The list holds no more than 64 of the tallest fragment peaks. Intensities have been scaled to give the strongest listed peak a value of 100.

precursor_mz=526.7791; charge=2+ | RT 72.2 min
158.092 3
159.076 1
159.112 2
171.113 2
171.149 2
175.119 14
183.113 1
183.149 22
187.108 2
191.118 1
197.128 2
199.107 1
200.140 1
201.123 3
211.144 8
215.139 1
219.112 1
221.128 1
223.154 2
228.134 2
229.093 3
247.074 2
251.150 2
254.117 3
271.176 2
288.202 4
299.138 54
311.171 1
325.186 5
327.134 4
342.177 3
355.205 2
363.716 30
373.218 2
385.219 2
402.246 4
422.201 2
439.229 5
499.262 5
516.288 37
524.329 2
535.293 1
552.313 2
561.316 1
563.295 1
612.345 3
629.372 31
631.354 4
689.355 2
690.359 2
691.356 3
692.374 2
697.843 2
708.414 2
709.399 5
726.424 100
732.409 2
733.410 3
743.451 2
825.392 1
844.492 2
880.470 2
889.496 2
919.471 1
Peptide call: YYPLNNIR (prob. 99%)
Molecular formula: C49H73N13O13
Mass error: -1.4 ppm
Explained intensity: 83%
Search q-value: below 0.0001
Protein: 2-oxoglutarate dehydrogenase E1 component (sucA, Q5LXC7)
Residues: 677-684
Organism: Ruegeria pomeroyi
Neutral mass: 1051.544 Da
Labelled peaks:
158.092 3 y1-NH3+
159.076 1 ?
159.112 2 ?
171.113 2 ?
171.149 2 ?
175.119 14 y1+
183.113 1 ?
183.149 22 int PL-CO
187.108 2 ?
191.118 1 ?
197.128 2 ?
199.107 1 ?
200.140 1 int LN-CO
201.123 3 ?
211.144 8 int PL
215.139 1 ?
219.112 1 ?
221.128 1 ?
223.154 2 ?
228.134 2 int LN
229.093 3 int NN
247.074 2 ?
251.150 2 ?
254.117 3 ?
271.176 2 y2-NH3+
288.202 4 y2+
299.138 54 a2+
311.171 1 ?
325.186 5 int PLN
327.134 4 b2+
342.177 3 int LNN
355.205 2 y6-NH3++
363.716 30 y6++
373.218 2 ?
385.219 2 y3-NH3+
402.246 4 y3+
422.201 2 ?
439.229 5 int PLNN
499.262 5 y4-NH3+
516.288 37 y4+
524.329 2 ?
535.293 1 ?
552.313 2 int PLNNI
561.316 1 ?
563.295 1 ?
612.345 3 y5-NH3+
629.372 31 y5+
631.354 4 ?
689.355 2 ?
690.359 2 ?
691.356 3 ?
692.374 2 ?
697.843 2 ?
708.414 2 ?
709.399 5 y6-NH3+
726.424 100 y6+
732.409 2 ?
733.410 3 ?
743.451 2 ?
825.392 1 ?
844.492 2 ?
880.470 2 ?
889.496 2 y7+
919.471 1 ?

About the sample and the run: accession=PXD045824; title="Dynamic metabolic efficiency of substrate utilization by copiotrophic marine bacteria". Species listed for the study: Alteromonas macleodii and Ruegeria pomeroyi DSS-3. The sample: strain: DSS-3; material: cells; medium: acetate. Peptides were produced with trypsin as the protease. These spectra were measured on Orbitrap Fusion.